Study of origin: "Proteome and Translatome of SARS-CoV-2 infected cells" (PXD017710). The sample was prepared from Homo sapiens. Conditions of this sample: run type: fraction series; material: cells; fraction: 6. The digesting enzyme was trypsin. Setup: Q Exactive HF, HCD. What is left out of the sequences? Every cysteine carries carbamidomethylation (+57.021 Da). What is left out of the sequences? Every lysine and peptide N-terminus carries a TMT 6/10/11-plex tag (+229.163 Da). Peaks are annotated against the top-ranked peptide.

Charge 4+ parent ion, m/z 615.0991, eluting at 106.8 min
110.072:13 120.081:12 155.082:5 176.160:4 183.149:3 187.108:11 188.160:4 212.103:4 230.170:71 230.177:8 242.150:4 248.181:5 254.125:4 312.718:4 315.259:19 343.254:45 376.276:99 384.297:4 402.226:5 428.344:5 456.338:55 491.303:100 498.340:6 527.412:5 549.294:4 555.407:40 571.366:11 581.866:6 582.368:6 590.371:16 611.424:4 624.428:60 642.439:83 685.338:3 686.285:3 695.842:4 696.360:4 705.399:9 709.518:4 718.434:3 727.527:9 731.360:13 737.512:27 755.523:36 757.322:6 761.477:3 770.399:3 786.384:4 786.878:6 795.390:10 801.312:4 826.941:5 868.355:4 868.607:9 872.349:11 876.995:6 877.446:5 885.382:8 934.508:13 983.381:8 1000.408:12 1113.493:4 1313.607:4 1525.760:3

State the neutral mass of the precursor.
2456.367 Da; that is (m/z − 1.00728) times 4.

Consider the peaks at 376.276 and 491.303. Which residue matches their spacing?
Between the peaks lies a gap of 115.027, matching aspartate (D), for which the residue mass is 115.027.

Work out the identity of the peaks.
* 376.276 = y1 +K
* 491.303 = y2 +D
* 590.371 = y3 +V
* 705.399 = y4 +D
* 877.446 = y6 +GD
* 695.842 = y10 2+
* 731.360 = y11 2+ +A
* 795.390 = y12 2+ +Q
* 343.254 = b1 +I
* 456.338 = b2 +L
* 555.407 = b3 +V
* 642.439 = b4 +S
* 755.523 = b5 +L
* 868.607 = b6 +L
* 876.995 = b14 2+
* 934.508 = b15 2+ +D
* 786.384 = y12-H2O 2+
* 786.878 = y12-NH3 2+
* 624.428 = b4-H2O
* 737.512 = b5-H2O
* 315.259 = a1
* 428.344 = a2
* 527.412 = a3
* 727.527 = a5
* 187.108 = int(VS)
* 242.150 = int(LQ)
* 230.170 = tag ion

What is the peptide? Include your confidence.
ILVSLLQANRNEGDDVDK (almost certain)